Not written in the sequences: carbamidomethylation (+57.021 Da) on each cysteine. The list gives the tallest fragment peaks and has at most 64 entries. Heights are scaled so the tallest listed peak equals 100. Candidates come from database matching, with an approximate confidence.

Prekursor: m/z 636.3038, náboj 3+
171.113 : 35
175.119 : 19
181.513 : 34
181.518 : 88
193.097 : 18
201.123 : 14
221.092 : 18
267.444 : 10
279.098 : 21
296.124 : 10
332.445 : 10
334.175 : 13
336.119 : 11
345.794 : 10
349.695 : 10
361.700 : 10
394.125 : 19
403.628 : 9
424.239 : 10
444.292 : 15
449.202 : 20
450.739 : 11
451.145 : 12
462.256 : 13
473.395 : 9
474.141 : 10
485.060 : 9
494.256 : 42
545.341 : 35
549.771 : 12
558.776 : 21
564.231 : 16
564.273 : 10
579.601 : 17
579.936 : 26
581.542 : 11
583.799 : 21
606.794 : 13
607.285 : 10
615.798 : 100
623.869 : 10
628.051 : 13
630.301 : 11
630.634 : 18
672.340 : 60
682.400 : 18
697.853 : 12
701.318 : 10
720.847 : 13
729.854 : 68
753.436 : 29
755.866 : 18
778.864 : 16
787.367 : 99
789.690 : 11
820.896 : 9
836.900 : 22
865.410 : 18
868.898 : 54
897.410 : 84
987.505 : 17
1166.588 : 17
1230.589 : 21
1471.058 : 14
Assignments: y1 +R 175.12 | y4 +GIV 444.29 | y5 +T 545.34 | y6 +H 682.40 | y7 +A 753.44 | y8^2+ +M[+15.9949] 450.74 | y9 +S 987.51 | y9^2+ 494.26 | y10^2+ +E 558.78 | y11 +N 1230.59 | y11^2+ 615.80 | y12^2+ +I 672.34 | y13^2+ +D 729.85 | y14^2+ +D 787.37 | y15^2+ +Y 868.90 | y15^3+ 579.60 | y16^2+ +G 897.41 | b2 +LG 171.11 | b3 +Y 334.18 | b4 +D 449.20 | b5 +D 564.23 | y9-64^2+ 462.26 | y10-18^2+ 549.77 | y11-64 1166.59 | y11-64^2+ 583.80 | y11-18^2+ 606.79 | y11-17^2+ 607.29 | y13-64^2+ 697.85 | y13-18^2+ 720.85 | y15-64^2+ 836.90 | y16-64^2+ 865.41 | p-18^3+ 630.30 | p-17^3+ 630.63 | int. GY-28 193.10 | int. GY 221.09 | int. YD 279.10 | int. GYD 336.12 | int. YDD 394.13 | int. GYDD 451.15 | y15^3+ isotope 579.94
Call: LGYDDINESM[+15.9949]AHTGIVR
Assignment confidence: 0.99
Elemental formula: C80H127N23O29S; Monoisotopic mass: 1905.8891 Da; Precursor mass error: +0.3 ppm; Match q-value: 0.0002; Protein match: 1,3-beta-glucan synthase (CHLRE_13g574900v5, A0A2K3CZX6); Precursor neutral mass: 1905.890 Da

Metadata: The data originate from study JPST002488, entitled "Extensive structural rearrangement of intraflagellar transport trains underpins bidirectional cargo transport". Sample origin: Chlamydomonas reinhardtii. Proteins were proteolysed with trypsin. Spectra were acquired on Orbitrap Eclipse.